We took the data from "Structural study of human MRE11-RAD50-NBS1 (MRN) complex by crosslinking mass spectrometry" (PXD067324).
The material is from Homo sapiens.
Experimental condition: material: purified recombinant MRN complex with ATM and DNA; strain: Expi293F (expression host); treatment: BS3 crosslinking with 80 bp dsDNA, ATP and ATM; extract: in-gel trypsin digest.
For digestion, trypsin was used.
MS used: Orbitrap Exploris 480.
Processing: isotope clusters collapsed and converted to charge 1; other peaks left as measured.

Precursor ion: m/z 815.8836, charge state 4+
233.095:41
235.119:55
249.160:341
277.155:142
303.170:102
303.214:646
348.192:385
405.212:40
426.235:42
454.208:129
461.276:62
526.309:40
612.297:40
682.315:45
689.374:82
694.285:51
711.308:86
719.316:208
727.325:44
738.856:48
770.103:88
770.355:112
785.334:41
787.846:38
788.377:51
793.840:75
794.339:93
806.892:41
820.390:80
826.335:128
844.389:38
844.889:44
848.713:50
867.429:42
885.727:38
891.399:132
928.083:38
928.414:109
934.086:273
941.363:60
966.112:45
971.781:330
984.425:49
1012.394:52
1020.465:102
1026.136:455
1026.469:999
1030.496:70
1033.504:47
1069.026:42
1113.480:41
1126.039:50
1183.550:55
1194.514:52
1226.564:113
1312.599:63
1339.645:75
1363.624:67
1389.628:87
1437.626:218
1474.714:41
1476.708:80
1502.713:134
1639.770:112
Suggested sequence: ALYLQQRPEDETELHPTLNADDQEC[Trioxidation]KR - 0.85 or another sequence or form - 0.15
PTMs: trioxidation on C25; Chemical formula: C135H214N40O52S; Calculated monoisotopic mass: 3259.5051 Da; Mass error: +0.0 ppm; From protein: Serine-protein kinase ATM (ATM, Q13315); Protein positions: 2967-2993; Species: Homo sapiens; Observed mass: 3259.505 Da; Order taken from the database: A1-L2, P8-E13, P16-N19, K26-R27
Marked peaks:
ion	m/z
internal HP	235.119
internal LY-CO	249.160
internal LY	277.155
y2	303.214
b3	348.192
internal YLQ	405.212
internal PTLN	426.235
y3	454.208
b4	461.276
internal LQQR	526.309
internal PTLNAD	612.297
y5-NH3	694.285
y5	711.308
y12^2+	719.316
y13^2+	787.846
y6	826.335
y14^2+	844.389
y14^2+ 13C	844.889
y21^3+	848.713
y22^3+	891.399
y23^3+	934.086
y7	941.363
y24^3+	971.781
y8	1012.394
y25^3+	1026.136
y25^3+ 13C	1026.469
y20^2+	1194.514
b23^2+	1339.645
y12	1437.626